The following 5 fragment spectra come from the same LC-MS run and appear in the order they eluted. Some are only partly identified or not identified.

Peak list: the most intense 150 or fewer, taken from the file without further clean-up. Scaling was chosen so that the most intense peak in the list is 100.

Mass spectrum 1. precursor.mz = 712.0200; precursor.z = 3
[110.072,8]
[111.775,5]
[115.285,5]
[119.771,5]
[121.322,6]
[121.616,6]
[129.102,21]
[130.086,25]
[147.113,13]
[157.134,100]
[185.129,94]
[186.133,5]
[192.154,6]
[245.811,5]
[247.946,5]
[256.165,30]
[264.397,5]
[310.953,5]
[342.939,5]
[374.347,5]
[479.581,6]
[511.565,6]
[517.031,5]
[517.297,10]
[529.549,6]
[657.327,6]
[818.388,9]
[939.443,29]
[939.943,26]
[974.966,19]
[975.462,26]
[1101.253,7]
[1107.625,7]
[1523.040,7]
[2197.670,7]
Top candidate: ALALEC[+57.0215]ERVKEDSDEQIK at M+1
Assignment confidence: 90%
PTMs: carbamidomethylation on C6 | Monoisotopic mass: 2132.0419 Da | Share of listed intensity explained: 76% | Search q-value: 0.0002 | Taxon: Mus musculus | Order not shown by the fragments: A1-L2, L4-E5, C6-D14, E15-I17
Identified fragments:
147.11  y1
517.30  y4
818.39  y13++
939.44  y15++
974.97  y16++
185.13  b2
256.17  b3
129.10  y1-H2O
130.09  y1-NH3
157.13  a2
186.13  b2 M+1
939.94  y15++ M+1
975.46  y16++ M+1

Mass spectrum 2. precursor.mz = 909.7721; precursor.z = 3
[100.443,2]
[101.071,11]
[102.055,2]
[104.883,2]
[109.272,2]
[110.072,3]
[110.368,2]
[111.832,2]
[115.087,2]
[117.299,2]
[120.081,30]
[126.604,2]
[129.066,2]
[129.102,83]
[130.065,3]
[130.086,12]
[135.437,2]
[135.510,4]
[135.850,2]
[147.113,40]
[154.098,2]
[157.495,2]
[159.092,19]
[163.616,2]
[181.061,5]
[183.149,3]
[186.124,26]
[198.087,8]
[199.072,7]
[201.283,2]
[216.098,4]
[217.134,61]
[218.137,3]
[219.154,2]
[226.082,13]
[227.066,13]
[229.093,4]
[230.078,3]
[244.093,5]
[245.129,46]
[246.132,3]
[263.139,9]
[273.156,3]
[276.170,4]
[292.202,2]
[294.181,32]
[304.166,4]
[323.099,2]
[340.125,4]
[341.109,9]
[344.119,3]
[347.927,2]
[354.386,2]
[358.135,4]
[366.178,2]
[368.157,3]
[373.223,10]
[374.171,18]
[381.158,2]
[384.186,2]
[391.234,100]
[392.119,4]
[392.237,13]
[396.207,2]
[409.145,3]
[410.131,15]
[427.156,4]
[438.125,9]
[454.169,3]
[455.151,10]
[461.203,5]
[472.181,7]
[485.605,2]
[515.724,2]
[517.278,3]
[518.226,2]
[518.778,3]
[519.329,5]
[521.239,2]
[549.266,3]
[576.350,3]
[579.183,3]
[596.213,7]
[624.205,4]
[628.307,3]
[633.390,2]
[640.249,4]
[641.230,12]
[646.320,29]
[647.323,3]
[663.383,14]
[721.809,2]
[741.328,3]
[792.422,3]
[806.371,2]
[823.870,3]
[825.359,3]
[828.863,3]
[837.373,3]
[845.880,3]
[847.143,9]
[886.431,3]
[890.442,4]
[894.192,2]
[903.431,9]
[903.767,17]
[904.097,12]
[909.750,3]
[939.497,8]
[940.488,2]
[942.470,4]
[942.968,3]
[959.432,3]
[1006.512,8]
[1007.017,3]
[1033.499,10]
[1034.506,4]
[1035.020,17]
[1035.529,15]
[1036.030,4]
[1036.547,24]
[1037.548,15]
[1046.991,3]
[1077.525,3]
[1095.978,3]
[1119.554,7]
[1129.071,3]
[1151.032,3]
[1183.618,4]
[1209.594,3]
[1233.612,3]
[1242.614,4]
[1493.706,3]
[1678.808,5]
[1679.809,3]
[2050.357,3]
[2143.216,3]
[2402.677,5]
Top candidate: QDNNWGKEERQSAFPFESGKPFK at M+1
Assignment confidence: 99%
PTMs: none | Monoisotopic mass: 2725.2885 Da | Share of listed intensity explained: 77% | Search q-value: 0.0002 | Taxon: Mus musculus | Order not shown by the fragments: Q1-D2, E8-A13
Identified fragments:
147.11  y1
294.18  y2
391.23  y3
519.33  y4
576.35  y5
663.38  y6
792.42  y7
939.50  y8
1036.55  y9
518.78  y9++
1183.62  y10
942.47  y16++
1006.51  y17++
1035.02  y18++
244.09  b2
358.14  b3
472.18  b4
845.88  b14++
129.10  y1-H2O
130.09  y1-NH3
276.17  y2-H2O
373.22  y3-H2O
1119.55  y19-NH3++
1233.61  y21-NH3++
226.08  b2-H2O
227.07  b2-NH3
340.13  b3-H2O
341.11  b3-NH3
454.17  b4-H2O
455.15  b4-NH3
640.25  b5-H2O
641.23  b5-NH3
825.36  b7-H2O
837.37  b14-NH3++
959.43  b16-NH3++
1095.98  b19-NH3++
101.07  a1
216.10  a2
903.43  parent-H2O+++
903.77  parent-NH3+++
186.12  GK internal
217.13  FP-CO internal
229.09  NN internal
230.08  DN internal
245.13  FP internal
273.16  SGK internal
344.12  DNN internal
374.17  PFE internal
461.20  PFES internal
518.23  PFESG internal
521.24  FPFE internal
646.32  PFESGK internal
102.06  Imm-E
120.08  Imm-F
159.09  Imm-W
218.14  FP-CO internal M+1
246.13  FP internal M+1
392.24  y3 M+1
647.32  PFESGK internal M+1
904.10  parent-NH3+++ M+1
942.97  y16++ M+1
1007.02  y17++ M+1
1035.53  y18++ M+1
1036.03  y18++ M+2
1037.55  y9 M+1

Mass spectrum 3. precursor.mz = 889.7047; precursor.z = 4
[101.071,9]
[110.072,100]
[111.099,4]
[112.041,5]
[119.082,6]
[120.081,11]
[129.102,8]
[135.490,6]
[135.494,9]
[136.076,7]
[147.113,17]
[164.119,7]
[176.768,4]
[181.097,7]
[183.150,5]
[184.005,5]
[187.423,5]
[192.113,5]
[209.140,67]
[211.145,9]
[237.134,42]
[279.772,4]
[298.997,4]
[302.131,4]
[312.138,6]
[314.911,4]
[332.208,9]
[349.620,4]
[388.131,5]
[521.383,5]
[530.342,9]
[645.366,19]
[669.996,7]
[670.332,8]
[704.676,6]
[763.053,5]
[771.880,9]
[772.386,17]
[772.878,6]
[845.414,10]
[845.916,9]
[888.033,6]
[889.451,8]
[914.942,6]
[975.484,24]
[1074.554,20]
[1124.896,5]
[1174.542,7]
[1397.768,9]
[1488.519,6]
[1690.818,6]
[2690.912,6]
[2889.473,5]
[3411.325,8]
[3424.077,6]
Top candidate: HVLEGHDRGVNWAAFHPTMPLIVSGADDRQVK at M+3
Assignment confidence: 90%
PTMs: none | Monoisotopic mass: 3551.7844 Da | Share of listed intensity explained: 66% | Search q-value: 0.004 | Taxon: Mus musculus | Order not shown by the fragments: H1-V2, L3-A14, H16-M19, P20-I22, S24-D27, R29-V31
Identified fragments:
147.11  y1
530.34  y4
645.37  y5
975.48  y9
1074.55  y10
1397.77  y13
237.13  b2
771.88  b14++
845.41  b15++
129.10  y1-H2O
332.21  b3-H2O
209.14  a2
183.15  PL-CO internal
211.15  PL internal
101.07  Imm-Q
110.07  Imm-H
120.08  Imm-F
772.39  b14++ M+1
845.92  b15++ M+1

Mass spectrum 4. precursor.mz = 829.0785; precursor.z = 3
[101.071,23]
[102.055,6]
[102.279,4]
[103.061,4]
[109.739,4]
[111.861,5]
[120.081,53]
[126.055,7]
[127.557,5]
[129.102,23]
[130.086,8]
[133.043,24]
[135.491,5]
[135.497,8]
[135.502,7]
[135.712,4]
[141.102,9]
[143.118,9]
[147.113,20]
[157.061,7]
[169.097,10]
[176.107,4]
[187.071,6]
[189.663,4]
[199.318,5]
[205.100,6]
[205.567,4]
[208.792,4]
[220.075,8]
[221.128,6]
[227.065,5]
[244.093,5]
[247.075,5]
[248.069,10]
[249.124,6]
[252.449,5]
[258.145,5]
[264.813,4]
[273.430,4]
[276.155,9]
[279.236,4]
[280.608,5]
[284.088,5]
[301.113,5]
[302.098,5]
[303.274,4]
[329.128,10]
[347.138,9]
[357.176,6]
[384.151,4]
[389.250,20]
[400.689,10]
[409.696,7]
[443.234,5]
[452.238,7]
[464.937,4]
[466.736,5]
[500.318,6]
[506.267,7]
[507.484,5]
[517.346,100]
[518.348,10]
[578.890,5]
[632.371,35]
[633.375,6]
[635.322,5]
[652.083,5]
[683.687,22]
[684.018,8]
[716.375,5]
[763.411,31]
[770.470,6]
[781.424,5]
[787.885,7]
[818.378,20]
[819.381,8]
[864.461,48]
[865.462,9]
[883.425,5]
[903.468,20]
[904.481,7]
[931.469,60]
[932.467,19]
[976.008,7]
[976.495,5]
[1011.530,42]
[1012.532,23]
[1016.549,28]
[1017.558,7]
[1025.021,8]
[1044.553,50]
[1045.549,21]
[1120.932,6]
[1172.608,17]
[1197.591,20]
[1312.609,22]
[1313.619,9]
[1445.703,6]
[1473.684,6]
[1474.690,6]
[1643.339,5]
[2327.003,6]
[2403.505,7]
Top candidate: C[+57.0215]SVIRDSLLQDGEFTMDLRTK at M+1
Assignment confidence: 99%
PTMs: carbamidomethylation on C1 | Monoisotopic mass: 2483.2148 Da | Share of listed intensity explained: 73% | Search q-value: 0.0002 | Taxon: Mus musculus | Order not shown by the fragments: C1-S2, I4-S7, G12-E13, L18-T20
Identified fragments:
147.11  y1
517.35  y4
632.37  y5
763.41  y6
864.46  y7
1011.53  y8
506.27  y8++
1197.59  y10
1312.61  y11
248.07  b2
347.14  b3
818.38  b7
409.70  b7++
931.47  b8
1044.55  b9
1172.61  b10
1473.68  b13
129.10  y1-H2O
130.09  y1-NH3
500.32  y4-NH3
329.13  b3-H2O
357.18  b6-H2O++
400.69  b7-H2O++
635.32  b11-H2O++
133.04  a1
220.08  a2
903.47  a8
1016.55  a9
1445.70  a13
187.07  GE internal
221.13  FT-CO internal
244.09  QD internal
247.08  MD internal
249.12  FT internal
284.09  DGE-H2O internal
301.11  QDG internal
302.10  DGE internal
101.07  Imm-Q
102.06  Imm-E
120.08  Imm-F
518.35  y4 M+1
633.38  y5 M+1
819.38  b7 M+1
865.46  y7 M+1
932.47  b8 M+1
1012.53  y8 M+1
1017.56  a9 M+1
1045.55  b9 M+1
1313.62  y11 M+1
1474.69  b13 M+1

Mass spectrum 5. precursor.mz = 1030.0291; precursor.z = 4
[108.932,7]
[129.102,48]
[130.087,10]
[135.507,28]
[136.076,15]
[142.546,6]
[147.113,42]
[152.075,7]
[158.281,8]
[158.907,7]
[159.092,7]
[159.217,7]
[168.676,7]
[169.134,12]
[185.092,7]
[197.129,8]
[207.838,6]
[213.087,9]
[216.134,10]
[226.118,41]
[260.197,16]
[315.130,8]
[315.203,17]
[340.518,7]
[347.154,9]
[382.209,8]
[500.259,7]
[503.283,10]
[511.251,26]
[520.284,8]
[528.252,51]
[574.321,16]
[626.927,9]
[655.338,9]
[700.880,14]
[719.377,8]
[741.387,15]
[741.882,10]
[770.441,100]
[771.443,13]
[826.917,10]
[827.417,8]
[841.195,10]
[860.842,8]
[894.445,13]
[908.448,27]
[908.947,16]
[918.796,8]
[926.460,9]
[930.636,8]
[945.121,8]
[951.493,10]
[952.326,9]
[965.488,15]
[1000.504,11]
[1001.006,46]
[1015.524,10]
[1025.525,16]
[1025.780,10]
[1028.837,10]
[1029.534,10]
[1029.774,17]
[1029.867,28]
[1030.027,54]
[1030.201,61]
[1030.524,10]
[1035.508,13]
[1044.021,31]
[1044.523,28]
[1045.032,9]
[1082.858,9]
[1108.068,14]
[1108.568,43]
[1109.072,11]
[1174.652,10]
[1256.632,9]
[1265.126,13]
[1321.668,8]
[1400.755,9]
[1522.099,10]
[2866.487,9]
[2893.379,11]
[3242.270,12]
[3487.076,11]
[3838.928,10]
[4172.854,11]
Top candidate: GQRADLGLQRAWEGNYLASKPDTPQ[+0.9840]TSGTFVPVANELK at M+1
Assignment confidence: 50%
Alternatives: GQRADLGLQRAWEGNYLASKPDTPQTSGTFVPVANELK at M+2 40%
Taxon: Mus musculus
Identified fragments (best match):
147.11  y1
260.20  y2
503.28  y4
574.32  y5
770.44  y7
1174.65  y11
1015.52  y19++
528.25  b5
741.39  b13++
826.92  b15++
908.45  b16++
1000.50  b18++
1044.02  b19++
1108.07  b20++
918.80  b25+++
129.10  y1-H2O
130.09  y1-NH3
894.45  y17-NH3++
1035.51  b19-NH3++
3838.93  b36-H2O
500.26  a5
1025.53  parent-NH3++++
1029.77  parent++++
169.13  VP-CO internal
185.09  PD-CO internal
197.13  VP internal
213.09  PD internal
216.13  SK internal
315.13  ANE internal
347.15  TSGT internal
382.21  PVAN internal
511.25  PVANE internal
136.08  Imm-Y
159.09  Imm-W
741.88  b13++ M+1
771.44  y7 M+1
827.42  b15++ M+1
908.95  b16++ M+1
1001.01  b18++ M+1
1025.78  parent-NH3++++ M+1
1030.03  parent++++ M+1
1044.52  b19++ M+1
1045.03  b19++ M+2
1108.57  b20++ M+1
1109.07  b20++ M+2

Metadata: organism=Mus musculus. The sample: fraction: SAX fraction pH 3. Digestion enzyme: trypsin. Method used for fragmentation: HCD.